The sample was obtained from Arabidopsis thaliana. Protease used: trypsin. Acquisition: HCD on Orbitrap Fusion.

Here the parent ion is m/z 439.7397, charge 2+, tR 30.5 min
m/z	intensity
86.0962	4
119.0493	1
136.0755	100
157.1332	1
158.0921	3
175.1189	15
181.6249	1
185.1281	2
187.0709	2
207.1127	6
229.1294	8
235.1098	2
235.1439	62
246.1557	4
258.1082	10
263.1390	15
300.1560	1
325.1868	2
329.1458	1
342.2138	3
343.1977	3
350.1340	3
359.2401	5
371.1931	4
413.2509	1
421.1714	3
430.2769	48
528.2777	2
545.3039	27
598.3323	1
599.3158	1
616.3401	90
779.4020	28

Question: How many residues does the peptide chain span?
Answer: The peptide is 8 residues long.

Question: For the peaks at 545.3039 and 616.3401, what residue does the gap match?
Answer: The gap equals 71.0362 and corresponds to alanine (A), which has a residue mass of 71.0371.

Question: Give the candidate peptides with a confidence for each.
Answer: VYADAIAR
Probability correct: 99%

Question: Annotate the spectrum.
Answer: 86.0962 -> imm(L/I); 136.0755 -> imm(Y); 157.1332 -> AI-CO internal; 158.0921 -> y1-NH3; 175.1189 -> y1; 185.1281 -> AI internal; 187.0709 -> AD internal; 207.1127 -> YA-CO internal; 229.1294 -> y2-NH3; 235.1098 -> YA internal; 235.1439 -> a2; 246.1557 -> y2; 258.1082 -> ADA internal; 263.1390 -> b2; 300.1560 -> DAI internal; 342.2138 -> y3-NH3; 350.1340 -> YAD internal; 359.2401 -> y3; 371.1931 -> ADAI internal; 413.2509 -> y4-NH3; 421.1714 -> YADA internal; 430.2769 -> y4; 528.2777 -> y5-NH3; 545.3039 -> y5; 598.3323 -> y6-H2O; 599.3158 -> y6-NH3; 616.3401 -> y6; 779.4020 -> y7

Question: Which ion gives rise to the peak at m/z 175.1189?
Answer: The peak at m/z 175.1189 comes from y1, that is, the last residue (R), charge 1+.